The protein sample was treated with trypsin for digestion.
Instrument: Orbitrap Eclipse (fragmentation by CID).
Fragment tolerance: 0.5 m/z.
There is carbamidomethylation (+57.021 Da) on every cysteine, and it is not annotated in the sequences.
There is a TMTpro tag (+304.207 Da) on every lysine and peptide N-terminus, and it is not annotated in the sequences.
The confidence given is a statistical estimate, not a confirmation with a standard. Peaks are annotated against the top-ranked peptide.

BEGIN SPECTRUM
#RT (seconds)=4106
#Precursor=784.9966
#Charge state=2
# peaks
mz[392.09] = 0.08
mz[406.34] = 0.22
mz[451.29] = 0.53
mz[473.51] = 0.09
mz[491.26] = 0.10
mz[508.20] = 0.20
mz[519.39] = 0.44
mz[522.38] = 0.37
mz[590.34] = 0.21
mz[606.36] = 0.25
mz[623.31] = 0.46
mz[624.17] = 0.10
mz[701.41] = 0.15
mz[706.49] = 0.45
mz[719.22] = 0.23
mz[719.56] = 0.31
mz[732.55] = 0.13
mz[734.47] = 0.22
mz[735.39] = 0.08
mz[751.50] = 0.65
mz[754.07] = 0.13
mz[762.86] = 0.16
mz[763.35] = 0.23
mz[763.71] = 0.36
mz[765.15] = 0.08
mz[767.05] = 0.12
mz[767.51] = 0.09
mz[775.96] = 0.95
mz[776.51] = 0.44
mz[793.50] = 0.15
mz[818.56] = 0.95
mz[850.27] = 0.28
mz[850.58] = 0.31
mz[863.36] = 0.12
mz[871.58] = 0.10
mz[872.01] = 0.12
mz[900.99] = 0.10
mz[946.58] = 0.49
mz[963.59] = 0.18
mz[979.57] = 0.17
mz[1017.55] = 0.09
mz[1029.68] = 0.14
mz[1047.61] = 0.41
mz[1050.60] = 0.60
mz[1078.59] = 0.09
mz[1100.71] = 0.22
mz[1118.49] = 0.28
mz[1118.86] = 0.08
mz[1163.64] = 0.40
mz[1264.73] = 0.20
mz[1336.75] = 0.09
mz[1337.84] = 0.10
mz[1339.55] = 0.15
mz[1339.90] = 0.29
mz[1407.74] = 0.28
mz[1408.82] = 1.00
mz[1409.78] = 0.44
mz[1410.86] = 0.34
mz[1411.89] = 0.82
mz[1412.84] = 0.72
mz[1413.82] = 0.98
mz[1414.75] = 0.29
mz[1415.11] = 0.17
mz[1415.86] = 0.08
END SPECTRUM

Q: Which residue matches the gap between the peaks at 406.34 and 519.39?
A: The spacing of 113.05 matches leucine or isoleucine (L/I), whose residue mass is 113.08.

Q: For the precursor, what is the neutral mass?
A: The expression (m/z − 1.00728) × 2 evaluates to 1567.979 Da.

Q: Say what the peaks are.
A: b1 (406.34) | y1 (451.29) | a2 (491.26) | b2 (519.39) | y2 (522.38) | b3 (606.36) | y3 (623.31) | y3 M+1 (624.17) | b4-H2O (701.41) | b4 (719.56) | y4-NH3 (734.47) | y4-NH3 M+1 (735.39) | y4 (751.50) | p-H2O²⁺ (775.96) | b5 (818.56) | y5 (850.58) | b6 (946.58) | y6 (963.59) | b7-H2O (1029.68) | b7 (1047.61) | y7 (1050.60) | b8-H2O (1100.71) | y8 (1163.64)

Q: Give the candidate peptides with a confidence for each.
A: TISLVQTAK
Certainty: 99%

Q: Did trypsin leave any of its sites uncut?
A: No, none.

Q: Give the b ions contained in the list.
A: b1, b2, b3, b4, b5, b6 and b7.

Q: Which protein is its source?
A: Glycosyl hydrolase family 109 protein (KY5_0521, A0A291Q1E4), residues 328 to 336.

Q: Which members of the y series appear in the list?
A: y1, y2, y3, y4, y5, y6, y7 and y8.